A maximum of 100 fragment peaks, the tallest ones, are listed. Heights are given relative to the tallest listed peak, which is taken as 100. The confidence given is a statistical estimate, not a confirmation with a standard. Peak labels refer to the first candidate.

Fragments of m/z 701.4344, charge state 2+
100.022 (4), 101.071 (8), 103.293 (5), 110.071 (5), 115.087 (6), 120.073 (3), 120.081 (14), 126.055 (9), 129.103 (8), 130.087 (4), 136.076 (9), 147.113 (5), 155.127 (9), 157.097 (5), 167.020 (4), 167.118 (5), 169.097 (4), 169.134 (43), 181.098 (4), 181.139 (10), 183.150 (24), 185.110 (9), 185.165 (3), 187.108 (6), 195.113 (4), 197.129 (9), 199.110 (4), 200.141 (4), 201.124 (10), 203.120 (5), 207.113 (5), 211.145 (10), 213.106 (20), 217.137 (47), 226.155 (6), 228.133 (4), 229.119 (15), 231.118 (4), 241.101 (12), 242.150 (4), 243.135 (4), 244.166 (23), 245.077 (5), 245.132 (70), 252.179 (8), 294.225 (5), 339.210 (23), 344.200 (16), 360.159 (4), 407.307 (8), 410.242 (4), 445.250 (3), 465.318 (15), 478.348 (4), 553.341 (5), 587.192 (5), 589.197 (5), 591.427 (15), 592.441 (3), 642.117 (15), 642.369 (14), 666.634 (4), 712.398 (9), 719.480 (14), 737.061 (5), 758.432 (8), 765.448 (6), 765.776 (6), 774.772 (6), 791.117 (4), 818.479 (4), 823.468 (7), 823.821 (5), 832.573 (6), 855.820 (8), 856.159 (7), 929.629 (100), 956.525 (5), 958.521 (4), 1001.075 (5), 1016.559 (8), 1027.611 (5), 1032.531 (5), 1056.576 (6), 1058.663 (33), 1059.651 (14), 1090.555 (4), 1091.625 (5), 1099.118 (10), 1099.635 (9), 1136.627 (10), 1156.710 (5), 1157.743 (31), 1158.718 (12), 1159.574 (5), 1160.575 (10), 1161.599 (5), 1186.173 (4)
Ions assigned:
929.629: y8
245.132: b2
217.137: a2
1058.663: y9
1157.743: y10
344.200: b3
465.318: y8(2+)
591.427: y5
719.480: y6
181.139: y1
101.071: immonium Q
407.307: y3
832.573: y7
1091.625: b10-NH3
294.225: y2
360.159: int MVE
410.242: int PLQA
Best hit: LMVEPLQAILIR[Label:13C(6)] (firm, 99%)
PTMs: a heavy SILAC label on R12 | Theoretical neutral mass: 1400.8521 Da | Backbone bonds with an ion: 9 of 11 | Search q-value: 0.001 | Observed mass: 1400.854 Da

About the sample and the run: Source organism: Homo sapiens. Sample conditions: strain: SNU-1; material: cells; health: stomach cancer; fraction: fraction 7. The digestion used trypsin. The mass spectrometer used was Q Exactive, with HCD as the fragmentation method.